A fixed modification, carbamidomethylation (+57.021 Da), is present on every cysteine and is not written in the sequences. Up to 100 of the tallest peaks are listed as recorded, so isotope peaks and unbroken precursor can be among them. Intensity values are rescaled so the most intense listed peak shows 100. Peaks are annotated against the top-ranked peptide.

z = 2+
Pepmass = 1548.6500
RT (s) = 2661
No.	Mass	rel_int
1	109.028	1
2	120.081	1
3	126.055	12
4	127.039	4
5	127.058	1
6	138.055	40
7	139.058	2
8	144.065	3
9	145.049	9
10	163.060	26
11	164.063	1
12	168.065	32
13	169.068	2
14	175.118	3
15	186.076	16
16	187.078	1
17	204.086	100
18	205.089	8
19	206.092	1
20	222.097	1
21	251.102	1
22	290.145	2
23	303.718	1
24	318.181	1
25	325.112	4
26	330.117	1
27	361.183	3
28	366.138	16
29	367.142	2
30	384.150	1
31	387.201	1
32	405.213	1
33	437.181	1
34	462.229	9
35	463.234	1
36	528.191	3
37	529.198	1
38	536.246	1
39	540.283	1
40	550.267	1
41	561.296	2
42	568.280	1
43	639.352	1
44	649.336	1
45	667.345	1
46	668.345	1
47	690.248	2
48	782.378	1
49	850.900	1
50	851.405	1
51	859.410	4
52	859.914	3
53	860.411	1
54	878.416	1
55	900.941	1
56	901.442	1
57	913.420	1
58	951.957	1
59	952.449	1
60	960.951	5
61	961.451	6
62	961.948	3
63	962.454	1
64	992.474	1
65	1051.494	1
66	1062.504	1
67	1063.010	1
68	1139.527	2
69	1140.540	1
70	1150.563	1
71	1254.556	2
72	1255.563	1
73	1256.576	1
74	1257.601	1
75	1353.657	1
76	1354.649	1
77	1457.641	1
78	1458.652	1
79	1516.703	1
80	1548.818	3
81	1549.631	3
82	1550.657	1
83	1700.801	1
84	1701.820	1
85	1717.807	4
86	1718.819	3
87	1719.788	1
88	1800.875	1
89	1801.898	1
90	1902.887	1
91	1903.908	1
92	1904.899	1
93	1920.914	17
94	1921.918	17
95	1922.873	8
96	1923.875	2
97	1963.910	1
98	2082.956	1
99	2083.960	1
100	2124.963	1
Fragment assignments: 175.118 = y1 +R, 290.145 = y2 +D, 361.183 = y3 +A, 462.229 = y4 +T, 561.296 = y5 +V, 318.181 = b3 +FGL, 405.213 = b4 +S, 568.280 = b5 +Y, 667.345 = b6 +V, 782.378 = b7 +D, 1139.527 = b10-H2O, 540.283 = a5, 639.352 = a6, 138.055 = HexNAc fragment oxonium, 144.065 = HexNAc fragment oxonium, 168.065 = HexNAc-2H2O oxonium, 186.076 = HexNAc-H2O oxonium, 204.086 = HexNAc oxonium, 366.138 = HexHexNAc oxonium, 528.191 = Hex2HexNAc oxonium, 859.410 = Y0^2, 960.951 = Y1^2, 1717.807 = Y0, 1920.914 = Y1, 251.102 = int(SY), 139.058 = HexNAc fragment oxonium+i, 169.068 = HexNAc-2H2O oxonium+i, 187.078 = HexNAc-H2O oxonium+i, 205.089 = HexNAc oxonium+i, 206.092 = HexNAc oxonium+2i, 367.142 = HexHexNAc oxonium+i, 463.234 = y4+i, 529.198 = Hex2HexNAc oxonium+i, 668.345 = b6+i, 859.914 = Y0^2+i, 860.411 = Y0^2+2i, 961.451 = Y1^2+i, 961.948 = Y1^2+2i, 962.454 = Y1^2+3i, 1718.819 = Y0+i, 1921.918 = Y1+i
Ranking:
#1 FGLSYVDFNN[Glycan:HexNAc2Hex6]VTADR [fairly confident, 90%]
Modified residues: an N-glycan of composition HexNAc2Hex6 on N10; Elemental formula: C129H198N22O65; Calculated monoisotopic mass: 3095.2864 Da; Cleavages seen: 10 of 14; Residues whose order the peaks leave open: F1-L3, F8-N10

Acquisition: organism=Arabidopsis thaliana. Sample conditions: material: anthers; time: flower stage 12-15; genotype: QQS overexpression (35S:QQS-Flag); extract: anti-FLAG immunoprecipitation. Digestion: trypsin. MS2 spectra: HCD, acquired on LTQ.